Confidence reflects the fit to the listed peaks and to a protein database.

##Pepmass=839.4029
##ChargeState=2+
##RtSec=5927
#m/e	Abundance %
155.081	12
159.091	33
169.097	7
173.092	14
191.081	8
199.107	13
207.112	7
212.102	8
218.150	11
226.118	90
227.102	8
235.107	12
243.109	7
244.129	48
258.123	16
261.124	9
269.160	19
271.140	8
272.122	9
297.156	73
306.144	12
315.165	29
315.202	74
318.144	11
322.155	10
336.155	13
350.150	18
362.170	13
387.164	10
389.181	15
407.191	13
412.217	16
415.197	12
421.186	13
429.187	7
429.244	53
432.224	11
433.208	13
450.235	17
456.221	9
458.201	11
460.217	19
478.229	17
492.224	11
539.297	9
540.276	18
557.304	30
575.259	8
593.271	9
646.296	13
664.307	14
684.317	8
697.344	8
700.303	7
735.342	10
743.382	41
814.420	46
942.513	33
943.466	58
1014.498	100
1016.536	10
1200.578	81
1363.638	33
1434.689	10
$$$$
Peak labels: internal AT-18 155.081, imm. W 159.091, internal PA 169.097, internal AT 173.092, internal AY-28 207.112, internal NP 212.102, y2 218.150, b3-18 226.118, internal AY 235.107, internal QN 243.109, b3 244.129, internal WA 258.123, internal AEA 272.122, b4-18 297.156, b4 315.165, y3 315.202, internal TAY-18 318.144, internal YW-28 322.155, internal TAY 336.155, internal YW 350.150, internal WAE 387.164, internal ATAY 407.191, y4-17 412.217, internal AYW 421.186, internal WQN 429.187, y4 429.244, a5 450.235, internal WAEA 458.201, b5-18 460.217, b5 478.229, internal AYWA 492.224, y5-17 540.276, y5 557.304, b6-18 646.296, b6 664.307, b7 735.342, y6 743.382, y7 814.420, y8 943.466, y9 1014.498, y10 1200.578, y11 1363.638, y12 1434.689
Hits: {"AATAYWAEAWQNPAK": 0.99}
Modified residues: none | Calculated monoisotopic mass: 1676.7947 Da | Share of listed intensity explained: 83% | From protein: Poly(3-hydroxyalkanoate) polymerase (phaC, Q5LTW8) | Protein positions: 58-72 | Taxon: Ruegeria pomeroyi | Measured neutral mass: 1676.791 Da

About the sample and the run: Species listed for the study: Alteromonas macleodii and Ruegeria pomeroyi DSS-3. Proteolysis was carried out with trypsin. Acquisition instrument: Orbitrap Fusion.